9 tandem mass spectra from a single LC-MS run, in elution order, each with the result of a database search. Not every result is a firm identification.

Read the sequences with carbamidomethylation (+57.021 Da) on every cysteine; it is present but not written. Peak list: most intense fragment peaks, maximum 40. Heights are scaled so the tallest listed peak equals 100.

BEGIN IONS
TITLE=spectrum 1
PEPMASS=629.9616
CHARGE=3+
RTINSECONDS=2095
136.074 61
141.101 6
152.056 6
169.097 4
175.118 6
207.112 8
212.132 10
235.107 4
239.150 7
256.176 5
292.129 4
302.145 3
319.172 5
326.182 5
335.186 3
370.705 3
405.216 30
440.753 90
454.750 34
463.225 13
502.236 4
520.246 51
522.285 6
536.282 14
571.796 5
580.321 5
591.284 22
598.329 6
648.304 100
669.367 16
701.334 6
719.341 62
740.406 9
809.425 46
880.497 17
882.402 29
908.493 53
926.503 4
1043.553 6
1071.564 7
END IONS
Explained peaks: imm(Y) at 136.074, internal PA-CO at 141.101, internal PA at 169.097, y1 at 175.118, internal YA-CO at 207.112, internal YA at 235.107, b2-NH3 at 239.150, b2 at 256.176, internal YAG at 292.129, y3-NH3 at 302.145, y3 at 319.172, b7-H2O++ at 326.182, b7++ at 335.186, b8++ at 370.705, b9-H3PO4++ at 405.216, b10-H3PO4++ at 454.750, y5 at 463.225, y6-H2O at 502.236, y6 at 520.246, b11-H3PO4++ at 536.282, b12-H3PO4++ at 571.796, b6-H2O at 580.321, y7 at 591.284, b6 at 598.329, y8 at 648.304, b7 at 669.367, y9-H2O at 701.334, y9 at 719.341, b8 at 740.406, b9-H3PO4 at 809.425, y10 at 882.402, b10-H3PO4 at 908.493, b11-H3PO4 at 1071.564
Best hit: VRPASSAAS(ph)VYAGAGGSGSR
Probability: 99%

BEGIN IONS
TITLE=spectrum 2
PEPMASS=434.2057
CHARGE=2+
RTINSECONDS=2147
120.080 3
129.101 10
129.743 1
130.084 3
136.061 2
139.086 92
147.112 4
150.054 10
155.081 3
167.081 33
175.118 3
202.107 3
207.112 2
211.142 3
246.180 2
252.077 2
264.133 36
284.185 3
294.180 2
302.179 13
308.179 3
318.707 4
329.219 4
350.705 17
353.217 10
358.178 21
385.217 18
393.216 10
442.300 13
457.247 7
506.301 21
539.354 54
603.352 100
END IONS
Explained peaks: y1-H2O at 129.101, y1-NH3 at 130.084, y1 at 147.112, b2-H3PO4 at 167.081, internal PL at 211.142, y2 at 246.180, b3-H3PO4 at 264.133, y5++ at 302.179, y6-CH4SO++ at 318.707, y3-CH4SO at 329.219, y6++ at 350.705, internal PLM(ox) at 358.178, precursor-H3PO4++ at 385.217, y3 at 393.216, y4-CH4SO at 442.300, internal PLM(ox)V at 457.247, y4 at 506.301, y5-CH4SO at 539.354, y5 at 603.352
Best hit: S(ph)PPLM(ox)VK
Probability: 99%

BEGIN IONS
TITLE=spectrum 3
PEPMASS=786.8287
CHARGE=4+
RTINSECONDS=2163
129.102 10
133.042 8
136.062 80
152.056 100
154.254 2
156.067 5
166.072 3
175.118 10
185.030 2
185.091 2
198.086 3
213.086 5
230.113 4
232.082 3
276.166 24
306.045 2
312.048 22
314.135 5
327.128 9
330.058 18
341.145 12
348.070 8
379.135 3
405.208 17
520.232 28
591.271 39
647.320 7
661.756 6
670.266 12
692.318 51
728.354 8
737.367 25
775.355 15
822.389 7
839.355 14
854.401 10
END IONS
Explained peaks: imm(C(cam)) at 133.042, y1 at 175.118, b2-H3PO4 at 198.086, y2 at 276.166, internal EPS at 314.135, b3-H3PO4 at 327.128, internal PDQ at 341.145, y3 at 405.208, y4 at 520.232, y5 at 591.271, b11-H3PO4++ at 647.320, y11-NH3++ at 661.756, y11++ at 670.266, y6 at 692.318, y7-CH4SO at 775.355, y7 at 839.355, b15-H3PO4++ at 854.401
Best hit: S(ph)QEM(ox)VHLVNKEPSETPDQCM(ox)TADETR
Probability: 85%

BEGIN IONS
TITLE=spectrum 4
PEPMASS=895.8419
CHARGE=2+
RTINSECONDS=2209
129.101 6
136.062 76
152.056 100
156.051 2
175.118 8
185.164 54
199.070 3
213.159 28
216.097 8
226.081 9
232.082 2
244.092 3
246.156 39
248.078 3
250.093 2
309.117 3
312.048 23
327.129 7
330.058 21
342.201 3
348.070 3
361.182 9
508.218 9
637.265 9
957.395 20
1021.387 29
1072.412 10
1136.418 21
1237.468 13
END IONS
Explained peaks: y1 at 175.118, a2 at 185.164, b2 at 213.159, internal NT at 216.097, internal EN-H2O at 226.081, internal EN at 244.092, y2 at 246.156, b3 at 342.201, y3 at 361.182, y4 at 508.218, y5 at 637.265, y9-H3PO4 at 1021.387, b10-H2O at 1136.418, y11-H3PO4 at 1237.468
Best hit: VIENTDGS(ph)EEEM(ox)DAR
Probability: 99%

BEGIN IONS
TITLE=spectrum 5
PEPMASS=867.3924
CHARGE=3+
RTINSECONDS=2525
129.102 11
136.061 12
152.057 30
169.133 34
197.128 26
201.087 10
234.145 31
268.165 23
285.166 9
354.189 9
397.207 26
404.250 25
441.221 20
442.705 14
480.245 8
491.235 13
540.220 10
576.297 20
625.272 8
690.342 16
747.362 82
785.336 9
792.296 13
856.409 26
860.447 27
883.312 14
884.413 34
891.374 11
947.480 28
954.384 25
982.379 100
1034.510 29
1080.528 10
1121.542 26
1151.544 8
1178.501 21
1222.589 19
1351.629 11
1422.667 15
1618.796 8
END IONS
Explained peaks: y1-H2O at 129.102, internal VP-CO at 169.133, internal VP at 197.128, internal AE at 201.087, y2 at 234.145, internal PVA at 268.165, b2 at 285.166, b3-H2O at 354.189, internal PVAE at 397.207, y4 at 404.250, b4-H3PO4 at 441.221, b8-H3PO4++ at 442.705, b9-H3PO4++ at 491.235, b9++ at 540.220, y6 at 576.297, b11++ at 625.272, y7 at 690.342, y8 at 747.362, b7-H3PO4 at 785.336, y9 at 860.447, b7 at 883.312, y10 at 947.480, a8 at 954.384, b8 at 982.379, y11 at 1034.510, b10-H3PO4 at 1080.528, y12 at 1121.542, b10 at 1178.501, y13 at 1222.589, y14 at 1351.629, y15 at 1422.667, y17 at 1618.796
Best hit: RQSS(ph)PSCVPVAETSSSIGNGDGISK
Probability: 60%
Lower-ranked matches: RQS(ph)SPSCVPVAETSSSIGNGDGISK - 35%

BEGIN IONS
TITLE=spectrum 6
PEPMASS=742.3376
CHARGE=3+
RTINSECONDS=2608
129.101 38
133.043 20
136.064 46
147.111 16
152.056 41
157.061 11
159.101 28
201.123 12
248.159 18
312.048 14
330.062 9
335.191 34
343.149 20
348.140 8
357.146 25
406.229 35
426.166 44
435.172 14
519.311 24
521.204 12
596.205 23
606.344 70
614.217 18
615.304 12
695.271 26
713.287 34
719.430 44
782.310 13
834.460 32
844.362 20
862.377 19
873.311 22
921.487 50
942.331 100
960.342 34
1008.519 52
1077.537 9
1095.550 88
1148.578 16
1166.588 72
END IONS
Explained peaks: y1-H2O at 129.101, imm(C(cam)) at 133.043, y1 at 147.111, internal IS at 201.123, y2 at 248.159, y3 at 335.191, b7-H2O++ at 348.140, b7++ at 357.146, y4 at 406.229, y5 at 519.311, b10-H2O++ at 521.204, b6-H2O at 596.205, y6 at 606.344, b6 at 614.217, b7-H3PO4 at 615.304, b7-H2O at 695.271, b7 at 713.287, y7 at 719.430, y8 at 834.460, b9-H3PO4 at 862.377, b8 at 873.311, y9 at 921.487, b9-H2O at 942.331, b9 at 960.342, y10 at 1008.519, y11-H2O at 1077.537, y11 at 1095.550, y12-H2O at 1148.578, y12 at 1166.588
Best hit: KGS(ph)SSSVCSVASSSDISLASTK
Probability: 45%
Lower-ranked matches: KGSS(ph)SSVCSVASSSDISLASTK - 40%; KGSSS(ph)SVCSVASSSDISLASTK - 10%

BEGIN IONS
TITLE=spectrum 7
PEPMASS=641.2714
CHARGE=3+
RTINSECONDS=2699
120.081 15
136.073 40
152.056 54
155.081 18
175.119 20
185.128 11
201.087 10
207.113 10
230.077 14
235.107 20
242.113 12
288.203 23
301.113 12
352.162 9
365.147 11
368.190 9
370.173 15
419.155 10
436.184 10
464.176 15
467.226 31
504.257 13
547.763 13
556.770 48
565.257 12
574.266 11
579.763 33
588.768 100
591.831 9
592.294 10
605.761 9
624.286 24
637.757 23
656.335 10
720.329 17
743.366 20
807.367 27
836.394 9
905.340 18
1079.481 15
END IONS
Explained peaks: imm(Y) at 136.073, internal PG at 155.081, y1 at 175.119, internal AL at 185.128, internal YA-CO at 207.113, b3 at 230.077, internal YA at 235.107, internal PGS at 242.113, y2 at 288.203, internal PGSQ at 370.173, a5 at 436.184, b5 at 464.176, y4-H3PO4 at 504.257, y11-H3PO4++ at 588.768, y11-CH4SO++ at 605.761, y12-H3PO4++ at 624.286, y11++ at 637.757, y6-H3PO4 at 720.329, y7-H3PO4 at 807.367, y7 at 905.340, y10-H3PO4 at 1079.481
Best hit: GGDYALAPGSQSSEM(ox)S(ph)LR
Probability: 95%

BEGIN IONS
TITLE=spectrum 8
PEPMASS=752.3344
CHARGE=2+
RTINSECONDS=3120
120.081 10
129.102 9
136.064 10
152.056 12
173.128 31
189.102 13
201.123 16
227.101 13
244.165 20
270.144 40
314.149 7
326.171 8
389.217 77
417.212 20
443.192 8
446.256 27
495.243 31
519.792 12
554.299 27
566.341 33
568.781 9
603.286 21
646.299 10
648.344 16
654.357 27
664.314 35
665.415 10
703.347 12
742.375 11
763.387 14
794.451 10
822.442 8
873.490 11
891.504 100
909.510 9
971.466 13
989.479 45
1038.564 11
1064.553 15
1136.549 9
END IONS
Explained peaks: imm(F) at 120.081, y1-H2O at 129.102, a2 at 173.128, b2 at 201.123, internal PE at 227.101, y2 at 244.165, b3-H3PO4 at 270.144, internal PEV at 326.171, b4-H3PO4 at 417.212, y8-H3PO4++ at 446.256, y8++ at 495.243, y9-H3PO4++ at 519.792, y5-H3PO4 at 566.341, y9++ at 568.781, y10-H3PO4++ at 603.286, y5 at 664.314, y6-H3PO4 at 665.415, precursor-H3PO4++ at 703.347, b7-H3PO4 at 742.375, y6 at 763.387, y7-H3PO4 at 794.451, y8-H3PO4 at 891.504, y8-H2O at 971.466, y8 at 989.479, y9-H3PO4 at 1038.564, y9 at 1136.549
Best hit: SIS(ph)FPEVPRS(ph)PK
Probability: 99%

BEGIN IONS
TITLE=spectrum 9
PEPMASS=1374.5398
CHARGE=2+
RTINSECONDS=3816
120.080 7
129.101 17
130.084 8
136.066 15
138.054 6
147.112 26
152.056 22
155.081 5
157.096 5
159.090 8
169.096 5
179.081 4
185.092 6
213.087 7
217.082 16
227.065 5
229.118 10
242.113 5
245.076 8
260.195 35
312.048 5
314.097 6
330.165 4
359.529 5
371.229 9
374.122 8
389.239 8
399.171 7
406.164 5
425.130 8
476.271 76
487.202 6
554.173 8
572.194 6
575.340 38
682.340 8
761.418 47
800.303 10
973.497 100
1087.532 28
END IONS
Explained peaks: imm(F) at 120.080, y1-H2O at 129.101, y1-NH3 at 130.084, y1 at 147.112, imm(W) at 159.090, internal PD-CO at 185.092, internal PD at 213.087, internal SE at 217.082, internal DE-H2O at 227.065, b2 at 229.118, internal DE at 245.076, y2 at 260.195, a3 at 330.165, y3-H2O at 371.229, y3 at 389.239, y4 at 476.271, b4 at 487.202, y5 at 575.340, y6 at 761.418, y8 at 973.497, y9 at 1087.532
Best hit: LDEEDT(ph)DFEEDNENPDWVSELK
Probability: 99%

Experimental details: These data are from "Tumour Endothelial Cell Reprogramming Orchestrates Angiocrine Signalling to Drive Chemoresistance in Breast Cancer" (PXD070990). This sample is of Mus musculus origin. The study asks how doxorubicin-induced reprogramming of tumour endothelial cells alters angiocrine signalling and promotes chemoresistance in the MMTV-PyMT mouse breast cancer model. For phosphoproteomics, MMTV-PyMT tumour-derived cancer cells were primed with conditioned media from tumour endothelial cells treated with vehicle or doxorubicin, then treated with vehicle (PBS) or doxorubicin for 45 minutes or 2 days. The sample: strain: MMTV-PyMT tumour-derived cancer cells; material: cultured tumour epithelial cells; time: 2 days; extract: phosphopeptides (TiO2 enrichment). For digestion, trypsin was used. The mass spectrometer was Q Exactive.